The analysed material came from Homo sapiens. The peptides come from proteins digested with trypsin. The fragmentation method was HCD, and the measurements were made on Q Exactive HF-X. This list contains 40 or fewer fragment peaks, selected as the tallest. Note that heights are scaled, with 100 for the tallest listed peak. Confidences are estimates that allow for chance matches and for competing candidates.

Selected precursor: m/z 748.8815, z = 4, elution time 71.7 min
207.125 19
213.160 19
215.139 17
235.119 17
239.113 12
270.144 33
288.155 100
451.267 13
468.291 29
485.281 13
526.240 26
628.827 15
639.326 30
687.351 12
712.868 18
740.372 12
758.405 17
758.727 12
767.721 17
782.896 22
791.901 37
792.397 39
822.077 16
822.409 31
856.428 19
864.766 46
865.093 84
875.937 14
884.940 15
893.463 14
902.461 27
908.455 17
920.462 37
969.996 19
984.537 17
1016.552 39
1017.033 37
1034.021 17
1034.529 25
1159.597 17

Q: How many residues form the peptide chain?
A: A total of 26 residues.

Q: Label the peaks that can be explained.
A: 207.125 -> internal-PH-CO; 213.160 -> b2; 215.139 -> internal-LT; 235.119 -> internal-PH; 239.113 -> internal-TH; 270.144 -> y3-H2O; 288.155 -> y3; 451.267 -> b4; 526.240 -> internal-QPHY; 628.827 -> b10(2+); 639.326 -> internal-PHYQL; 712.868 -> b12(2+); 740.372 -> y13-H2O(2+); 767.721 -> b20(3+); 782.896 -> b14-H2O(2+); 791.901 -> b14(2+); 792.397 -> b14(2+) 13C; 822.077 -> b21(3+); 822.409 -> b21(3+) 13C; 856.428 -> b7-H2O; 864.766 -> b22(3+); 865.093 -> b22(3+) 13C; 875.937 -> b15-H2O(2+); 884.940 -> b15(2+); 902.461 -> b23(3+); 908.455 -> y8-H2O; 920.462 -> b16(2+); 969.996 -> b17(2+); 1034.021 -> b18(2+); 1034.529 -> b18(2+) 13C; 1159.597 -> b9

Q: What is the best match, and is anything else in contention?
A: VLTHFFEREPPAASWAVQPHYQLPTA
Chance of being right: 99%
Alternatives: none close

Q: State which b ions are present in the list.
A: b2, b4, b9, b10, b12, b14, b15, b16, b17, b18, b20, b21, b22 and b23.

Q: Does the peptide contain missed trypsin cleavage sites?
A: The enzyme failed to cut after R8, giving a count of 1.

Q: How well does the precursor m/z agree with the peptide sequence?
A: The calculated m/z is 748.8831, so the error is -2.1 ppm.